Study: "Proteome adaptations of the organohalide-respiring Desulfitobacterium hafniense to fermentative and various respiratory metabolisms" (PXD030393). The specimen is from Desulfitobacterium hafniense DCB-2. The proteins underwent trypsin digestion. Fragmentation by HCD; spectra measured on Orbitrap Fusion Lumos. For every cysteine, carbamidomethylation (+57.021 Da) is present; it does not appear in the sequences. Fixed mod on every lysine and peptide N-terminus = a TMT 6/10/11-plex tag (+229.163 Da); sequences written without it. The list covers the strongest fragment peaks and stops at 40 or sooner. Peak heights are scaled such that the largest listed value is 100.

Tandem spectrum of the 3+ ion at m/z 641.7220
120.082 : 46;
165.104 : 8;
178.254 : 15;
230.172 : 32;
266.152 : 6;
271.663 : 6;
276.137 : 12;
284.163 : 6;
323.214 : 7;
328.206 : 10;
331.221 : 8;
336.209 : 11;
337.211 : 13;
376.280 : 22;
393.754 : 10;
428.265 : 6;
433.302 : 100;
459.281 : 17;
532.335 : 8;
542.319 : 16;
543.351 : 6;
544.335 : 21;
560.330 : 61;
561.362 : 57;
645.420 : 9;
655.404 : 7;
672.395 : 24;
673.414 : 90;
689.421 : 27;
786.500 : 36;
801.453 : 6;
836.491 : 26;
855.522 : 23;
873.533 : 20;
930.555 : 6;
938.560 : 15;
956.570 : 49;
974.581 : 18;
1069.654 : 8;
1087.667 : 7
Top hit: TQTILSTLFQQGK
Match confidence: 99%
Modifications: only the fixed ones | Bonds covered: 12 of 12 | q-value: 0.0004 | Source protein: Transcriptional regulator, LysR family (Dhaf_1826, B8FQH9) | Protein's organism: Desulfitobacterium hafniense | Residues the ladder does not order: none
Matched peaks: {"433.302": "y2", "673.414": "b4", "560.330": "b3", "561.362": "y3", "956.570": "b7-H2O", "120.082": "imm(F)", "786.500": "b5", "230.172": "tag ion", "689.421": "y4", "836.491": "y5", "672.395": "y4-NH3", "855.522": "b6-H2O", "376.280": "y1", "544.335": "y3-NH3", "873.533": "b6", "974.581": "b7", "459.281": "b2", "542.319": "b3-H2O", "276.137": "internal FQ", "645.420": "a4", "1069.654": "b8-H2O", "532.335": "a3", "331.221": "b1", "1087.667": "b8", "655.404": "b4-H2O", "543.351": "y3-H2O"}